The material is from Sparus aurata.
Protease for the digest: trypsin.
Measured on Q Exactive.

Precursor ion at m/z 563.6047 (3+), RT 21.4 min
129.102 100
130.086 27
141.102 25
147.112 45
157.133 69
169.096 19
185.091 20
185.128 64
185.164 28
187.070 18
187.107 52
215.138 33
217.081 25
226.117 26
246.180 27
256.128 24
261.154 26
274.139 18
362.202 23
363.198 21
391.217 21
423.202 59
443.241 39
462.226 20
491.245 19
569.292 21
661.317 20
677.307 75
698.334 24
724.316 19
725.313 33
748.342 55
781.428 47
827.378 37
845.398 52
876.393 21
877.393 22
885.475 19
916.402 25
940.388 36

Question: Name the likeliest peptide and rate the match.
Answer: QDTKIEEPAGEETNK
Reliability: 99%

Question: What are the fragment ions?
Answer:
| m/z | ion |
|---|---|
| 129.10 | y1-H2O |
| 677.31 | y6 |
| 423.20 | y8^2 |
| 748.34 | y7 |
| 845.40 | y8 |
| 147.11 | y1 |
| 827.38 | b7-NH3 |
| 130.09 | y1-NH3 |
| 261.15 | y2 |
| 226.12 | int(PAG) |
| 698.33 | b6-NH3 |
| 362.20 | y3 |
| 569.29 | b5-NH3 |
| 462.23 | b8-H2O^2 |
| 491.25 | y4 |

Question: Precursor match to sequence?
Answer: The computed m/z is 563.6040; the error is therefore +1.3 ppm.

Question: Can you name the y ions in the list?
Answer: y1, y2, y3, y4, y6, y7 and y8.

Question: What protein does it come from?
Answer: Erythrocyte membrane protein band 4.1 like 3 (EPB41L3, A0A671VZB7), residues 494 to 508.

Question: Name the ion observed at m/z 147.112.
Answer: The identity of the m/z 147.112 peak is y1: the last residue (K), charge 1+.